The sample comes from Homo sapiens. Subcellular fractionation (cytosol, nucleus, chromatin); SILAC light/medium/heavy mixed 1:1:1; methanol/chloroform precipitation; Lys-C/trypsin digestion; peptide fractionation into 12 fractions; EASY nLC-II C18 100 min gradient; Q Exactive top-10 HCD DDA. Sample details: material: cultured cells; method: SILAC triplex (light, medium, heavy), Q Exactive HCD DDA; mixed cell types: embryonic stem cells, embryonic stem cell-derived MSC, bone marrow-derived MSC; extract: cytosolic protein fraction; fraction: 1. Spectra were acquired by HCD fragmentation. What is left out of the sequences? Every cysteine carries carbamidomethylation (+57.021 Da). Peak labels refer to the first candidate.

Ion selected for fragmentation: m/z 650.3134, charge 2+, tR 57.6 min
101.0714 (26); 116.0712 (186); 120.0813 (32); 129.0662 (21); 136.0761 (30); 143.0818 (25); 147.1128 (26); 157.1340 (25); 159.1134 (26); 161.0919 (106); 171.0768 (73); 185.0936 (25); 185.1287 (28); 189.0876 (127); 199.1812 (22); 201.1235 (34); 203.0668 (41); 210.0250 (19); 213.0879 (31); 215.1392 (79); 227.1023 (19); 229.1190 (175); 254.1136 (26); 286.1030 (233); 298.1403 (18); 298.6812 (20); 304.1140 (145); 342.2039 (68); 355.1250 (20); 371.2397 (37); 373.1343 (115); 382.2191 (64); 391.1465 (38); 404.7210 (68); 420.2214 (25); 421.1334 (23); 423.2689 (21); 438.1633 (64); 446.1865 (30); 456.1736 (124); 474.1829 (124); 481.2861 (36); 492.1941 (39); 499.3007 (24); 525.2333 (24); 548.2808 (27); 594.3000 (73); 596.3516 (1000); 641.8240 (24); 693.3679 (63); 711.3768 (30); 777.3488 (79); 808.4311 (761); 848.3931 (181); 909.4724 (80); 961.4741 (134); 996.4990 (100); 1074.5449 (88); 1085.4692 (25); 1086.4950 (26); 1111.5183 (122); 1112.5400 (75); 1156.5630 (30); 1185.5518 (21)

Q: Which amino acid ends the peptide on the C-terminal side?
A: P (proline).

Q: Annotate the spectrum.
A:
* 116.07 = y1
* 215.14 = y2
* 371.24 = y3
* 499.30 = y4
* 596.35 = y5
* 711.38 = y6
* 808.43 = y7
* 404.72 = y7(2+)
* 909.47 = y8
* 996.50 = y9
* 189.09 = b2
* 304.11 = b3
* 391.15 = b4
* 492.19 = b5
* 1085.47 = b10
* 481.29 = y4-H2O
* 693.37 = y6-H2O
* 171.08 = b2-H2O
* 286.10 = b3-H2O
* 373.13 = b4-H2O
* 474.18 = b5-H2O
* 161.09 = a2
* 185.09 = internal-PD-CO
* 203.07 = internal-SD
* 213.09 = internal-PD
* 382.22 = internal-PQR
* 594.30 = internal-PDPQR
* 101.07 = imm. Q

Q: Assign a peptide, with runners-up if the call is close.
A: TSDSTPDPQRVP (prob. 0.99)

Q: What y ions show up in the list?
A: y1, y2, y3, y4, y5, y6, y7, y8 and y9.

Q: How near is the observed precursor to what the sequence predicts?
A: The m/z calculates to 650.3124, so the error is +1.5 ppm.

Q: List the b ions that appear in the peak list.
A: b2, b3, b4, b5 and b10.

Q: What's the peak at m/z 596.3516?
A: mz=596.3516; ion=y5; description=the last 5 residues (PQRVP), charge 1+